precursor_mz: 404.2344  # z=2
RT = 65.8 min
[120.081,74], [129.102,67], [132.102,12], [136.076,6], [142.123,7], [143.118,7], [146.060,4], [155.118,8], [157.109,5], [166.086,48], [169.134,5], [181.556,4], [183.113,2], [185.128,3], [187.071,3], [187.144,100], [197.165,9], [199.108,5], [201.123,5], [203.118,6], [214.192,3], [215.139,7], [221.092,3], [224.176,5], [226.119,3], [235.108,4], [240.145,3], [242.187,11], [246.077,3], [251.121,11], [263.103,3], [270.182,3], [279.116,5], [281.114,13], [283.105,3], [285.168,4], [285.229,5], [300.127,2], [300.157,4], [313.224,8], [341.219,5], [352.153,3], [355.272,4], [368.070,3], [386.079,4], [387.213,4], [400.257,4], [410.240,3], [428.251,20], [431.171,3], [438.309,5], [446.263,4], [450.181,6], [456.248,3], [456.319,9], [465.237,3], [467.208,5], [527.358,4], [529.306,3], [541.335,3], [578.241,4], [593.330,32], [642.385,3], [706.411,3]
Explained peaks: 166.086 y1 +F, 281.114 y2 +D, 352.153 y3 +A, 465.237 y4 +L, 593.330 y5 +K, 706.411 y6 +I, 215.139 b2 +TI, 456.319 b4 +KL, 527.358 b5 +A, 642.385 b6 +D, 263.103 y2-H2O, 438.309 b4-H2O, 187.144 a2, 185.128 internal LA, 187.071 internal AD, 214.192 internal IK-CO, 242.187 internal IK, 300.157 internal LAD, 313.224 internal KLA, 355.272 internal IKL, 428.251 internal KLAD, 120.081 imm F
Rank 1: TIKLADF [moderate]; else TLKLADF [very low]
These differ only by I and L, which have the same mass.
Precursor neutral mass: 806.454 Da

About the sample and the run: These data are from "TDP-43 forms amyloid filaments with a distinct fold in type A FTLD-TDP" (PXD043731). The biological material was derived from Homo sapiens. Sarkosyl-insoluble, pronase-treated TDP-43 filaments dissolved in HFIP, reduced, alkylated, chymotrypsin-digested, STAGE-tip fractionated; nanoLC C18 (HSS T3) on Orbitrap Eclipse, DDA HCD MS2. Proteolysis was carried out with chymotrypsin. Setup: Orbitrap Eclipse, HCD.